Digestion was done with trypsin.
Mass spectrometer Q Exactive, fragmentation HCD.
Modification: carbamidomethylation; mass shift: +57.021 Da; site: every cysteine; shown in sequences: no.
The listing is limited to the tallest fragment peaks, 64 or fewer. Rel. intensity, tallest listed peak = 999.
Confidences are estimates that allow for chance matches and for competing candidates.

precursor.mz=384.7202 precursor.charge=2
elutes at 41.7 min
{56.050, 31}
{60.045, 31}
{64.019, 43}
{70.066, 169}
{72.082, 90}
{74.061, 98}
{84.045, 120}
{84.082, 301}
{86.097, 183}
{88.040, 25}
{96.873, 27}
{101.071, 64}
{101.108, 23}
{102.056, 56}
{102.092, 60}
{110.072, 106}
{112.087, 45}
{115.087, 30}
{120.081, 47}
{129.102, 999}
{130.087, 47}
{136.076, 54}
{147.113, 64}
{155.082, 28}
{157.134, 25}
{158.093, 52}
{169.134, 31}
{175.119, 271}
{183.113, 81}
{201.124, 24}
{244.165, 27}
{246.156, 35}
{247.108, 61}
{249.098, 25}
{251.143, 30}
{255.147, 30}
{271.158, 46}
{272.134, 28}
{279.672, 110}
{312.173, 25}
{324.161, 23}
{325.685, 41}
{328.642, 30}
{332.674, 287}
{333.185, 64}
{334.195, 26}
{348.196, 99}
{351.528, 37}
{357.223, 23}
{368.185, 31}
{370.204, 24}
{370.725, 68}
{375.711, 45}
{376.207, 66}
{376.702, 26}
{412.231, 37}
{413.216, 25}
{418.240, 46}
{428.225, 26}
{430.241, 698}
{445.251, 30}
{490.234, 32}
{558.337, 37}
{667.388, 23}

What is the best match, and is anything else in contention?
(pyro)-QVKPSAR, probability 90%

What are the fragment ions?
175.119 y1
246.156 y2
333.185 y3
430.241 y4
558.337 y5
279.672 y5^2+
158.093 y1-NH3
412.231 y4-H2O
413.216 y4-NH3
271.158 y5-NH3^2+
418.240 b4-H2O
84.045 a1
183.113 a2
376.207 p-NH3^2+
60.045 imm(S)
70.066 imm(P)
72.082 imm(V)
84.082 imm(K-NH3)
101.071 imm(Q)
101.108 imm(K)
112.087 imm(R-NH3)

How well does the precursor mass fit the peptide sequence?
Computed m/z 384.7218, giving -4.1 ppm error.

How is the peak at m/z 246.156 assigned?
The peak at m/z 246.156 is y2: the last 2 residues (AR), charge 1+.